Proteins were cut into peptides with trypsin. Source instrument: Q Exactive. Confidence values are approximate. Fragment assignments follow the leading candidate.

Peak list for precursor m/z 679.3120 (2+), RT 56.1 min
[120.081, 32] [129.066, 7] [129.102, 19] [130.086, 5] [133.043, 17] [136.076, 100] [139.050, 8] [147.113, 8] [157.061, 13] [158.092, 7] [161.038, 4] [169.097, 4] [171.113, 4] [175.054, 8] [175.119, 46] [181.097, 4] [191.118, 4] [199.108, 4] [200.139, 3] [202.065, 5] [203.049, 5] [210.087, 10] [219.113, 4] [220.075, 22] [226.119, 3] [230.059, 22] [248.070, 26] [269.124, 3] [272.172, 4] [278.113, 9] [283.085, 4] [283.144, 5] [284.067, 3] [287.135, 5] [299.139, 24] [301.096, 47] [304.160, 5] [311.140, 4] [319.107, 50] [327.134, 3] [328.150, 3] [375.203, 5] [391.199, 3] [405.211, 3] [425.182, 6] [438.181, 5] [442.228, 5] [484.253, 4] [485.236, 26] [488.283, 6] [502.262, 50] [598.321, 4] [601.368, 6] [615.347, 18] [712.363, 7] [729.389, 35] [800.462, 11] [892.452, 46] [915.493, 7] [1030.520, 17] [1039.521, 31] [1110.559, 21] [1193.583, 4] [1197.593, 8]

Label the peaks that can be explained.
[(175.119, "y1 +R"), (304.160, "y2 +E"), (405.211, "y3 +T"), (502.262, "y4 +P"), (615.347, "y5 +L"), (729.389, "y6 +N"), (892.452, "y7 +Y"), (1039.521, "y8 +F"), (1110.559, "y9 +A"), (1197.593, "y10 +S"), (248.070, "b2 +C(cam)S"), (319.107, "b3 +A"), (158.092, "y1-17"), (287.135, "y2-17"), (484.253, "y4-18"), (485.236, "y4-17"), (598.321, "y5-17"), (712.363, "y6-17"), (230.059, "b2-18"), (301.096, "b3-18"), (133.043, "a1"), (220.075, "a2"), (171.113, "internal PT-28"), (181.097, "internal PT-18"), (191.118, "internal AF-28"), (199.108, "internal PT"), (219.113, "internal AF"), (278.113, "internal YN"), (283.144, "internal FY-28"), (311.140, "internal FY"), (328.150, "internal PTE"), (391.199, "internal YNL"), (425.182, "internal FYN"), (120.081, "immonium F"), (136.076, "immonium Y")]

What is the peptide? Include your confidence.
C(cam)SAFYNLPTER
Chance of being right: 0.99

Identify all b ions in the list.
b2 and b3.